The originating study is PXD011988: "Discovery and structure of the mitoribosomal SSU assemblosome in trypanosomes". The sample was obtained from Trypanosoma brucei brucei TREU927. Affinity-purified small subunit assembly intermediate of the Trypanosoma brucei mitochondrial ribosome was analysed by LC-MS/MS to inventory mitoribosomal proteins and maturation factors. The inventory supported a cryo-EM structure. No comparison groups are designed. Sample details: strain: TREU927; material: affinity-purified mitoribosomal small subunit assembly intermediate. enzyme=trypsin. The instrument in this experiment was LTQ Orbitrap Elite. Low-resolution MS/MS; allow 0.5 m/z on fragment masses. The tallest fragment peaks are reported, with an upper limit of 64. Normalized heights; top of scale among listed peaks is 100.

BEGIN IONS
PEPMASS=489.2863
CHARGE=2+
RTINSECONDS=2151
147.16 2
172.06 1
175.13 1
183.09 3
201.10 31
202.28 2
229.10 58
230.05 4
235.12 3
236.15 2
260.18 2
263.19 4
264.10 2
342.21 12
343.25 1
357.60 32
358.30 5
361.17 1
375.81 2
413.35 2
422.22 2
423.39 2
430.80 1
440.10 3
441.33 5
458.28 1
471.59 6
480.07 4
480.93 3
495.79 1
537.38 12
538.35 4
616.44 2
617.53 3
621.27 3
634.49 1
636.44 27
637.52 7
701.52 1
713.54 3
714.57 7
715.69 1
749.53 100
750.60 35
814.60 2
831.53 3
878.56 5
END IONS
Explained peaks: y1+ = 147.16, y4+ = 537.38, y5+ = 636.44, y6+ = 749.53, y7+ = 878.56, b2+ = 229.10, b3+ = 342.21, b4+ = 441.33, b7+ = 831.53, a2+ = 201.10, a4+ = 413.35, y5+ 13C = 637.52, y6+ 13C = 750.60
Call: VELVNYLK - firm
Modified residues: none; Explained intensity: 72%; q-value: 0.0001; Protein match: Large ribosomal subunit protein uL23m (Tb11.03.0260, Q387G3); Taxon: Trypanosoma brucei; Precursor neutral mass: 976.558 Da